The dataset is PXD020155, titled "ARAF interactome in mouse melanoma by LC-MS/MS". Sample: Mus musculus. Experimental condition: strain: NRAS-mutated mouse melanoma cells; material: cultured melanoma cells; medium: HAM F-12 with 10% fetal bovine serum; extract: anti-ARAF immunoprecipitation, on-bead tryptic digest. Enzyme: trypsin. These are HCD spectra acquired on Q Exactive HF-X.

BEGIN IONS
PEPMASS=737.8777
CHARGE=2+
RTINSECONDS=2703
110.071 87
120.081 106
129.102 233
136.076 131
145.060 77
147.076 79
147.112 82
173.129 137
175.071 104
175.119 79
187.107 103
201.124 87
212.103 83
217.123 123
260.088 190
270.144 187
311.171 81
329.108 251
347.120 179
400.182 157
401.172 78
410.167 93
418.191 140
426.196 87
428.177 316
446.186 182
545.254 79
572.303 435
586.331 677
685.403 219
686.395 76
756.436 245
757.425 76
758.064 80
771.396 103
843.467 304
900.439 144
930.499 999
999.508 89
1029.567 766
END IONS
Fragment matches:
y1 +R: 175.119
y6: 586.331
y7 +V: 685.403
y8 +A: 756.436
y9 +S: 843.467
y10 +S: 930.499
y11 +V: 1029.567
b2 +SG: 145.060
b3 +D: 260.088
b4 +S: 347.120
b5 +V: 446.186
b6 +V: 545.254
b4-H2O: 329.108
b5-H2O: 428.177
a5: 418.191
internal-SS-CO: 147.076
internal-SS: 175.071
internal-SV: 187.107
internal-PAAA: 311.171
Proposed sequence: SGDSVVSSAVPAAATR
Confidence in the match: 99%
Modified residues: none | Elemental formula: C60H103N19O24 | Share of listed intensity explained: 65% | Bond coverage: 10 of 15 | Residues the ladder does not order: S1-G2, P11-T15